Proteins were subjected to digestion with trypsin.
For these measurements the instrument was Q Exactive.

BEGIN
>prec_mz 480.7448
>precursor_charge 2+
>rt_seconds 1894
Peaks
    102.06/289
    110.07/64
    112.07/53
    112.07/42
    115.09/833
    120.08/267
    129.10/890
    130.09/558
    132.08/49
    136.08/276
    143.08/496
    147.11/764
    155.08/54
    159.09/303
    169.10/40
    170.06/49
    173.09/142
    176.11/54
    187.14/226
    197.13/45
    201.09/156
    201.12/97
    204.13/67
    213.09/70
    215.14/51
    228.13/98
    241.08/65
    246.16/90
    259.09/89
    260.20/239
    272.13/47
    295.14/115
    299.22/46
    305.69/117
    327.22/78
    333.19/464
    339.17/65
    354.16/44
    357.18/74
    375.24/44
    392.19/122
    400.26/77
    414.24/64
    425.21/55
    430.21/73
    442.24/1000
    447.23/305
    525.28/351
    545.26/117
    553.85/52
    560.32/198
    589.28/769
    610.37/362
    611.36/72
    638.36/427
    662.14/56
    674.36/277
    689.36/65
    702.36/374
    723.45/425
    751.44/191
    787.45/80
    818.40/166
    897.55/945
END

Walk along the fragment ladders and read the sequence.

With m/z 480.7448 and charge 2+, the precursor has a neutral mass of 959.475 Da.

The y ladder begins at 19.018 (water plus a proton) and is read from the C-terminus:
y1 147.11: +128.09 = K
y2 333.19: +186.08 = W
y3 447.23: +114.04 = N
y4 560.32: +113.09 = L/I
y5 689.36: +129.04 = E
y6 818.40: +129.04 = E
Step from the last y ion to MH+: 142.08 = maybe A + A

The b ions, taken from the N-terminus, build up from a proton (1.007):
b2 143.08: +142.07 = maybe A + A
b3 272.13: +129.05 = E

These singly charged ions give only part of the sequence: [142.07 Da]EELNWK. Each L may be isoleucine.

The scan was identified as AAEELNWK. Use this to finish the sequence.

AA accounts for the 142.07 gap (calc. 142.074).
Calculated mass 959.471 Da; observed 959.475 Da.

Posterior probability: 99%
Peak labels: y1+ +K 147.11, y2+ +W 333.19, y3+ +N 447.23, y4+ +L 560.32, y5+ +E 689.36, y6+ +E 818.40, b2+ +AA 143.08, b3+ +E 272.13, y1-H2O+ 129.10, y1-NH3+ 130.09, y3-NH3+ 430.21, a2+ 115.09, ELN-H2O internal 339.17, ELN internal 357.18, immonium E 102.06, immonium W 159.09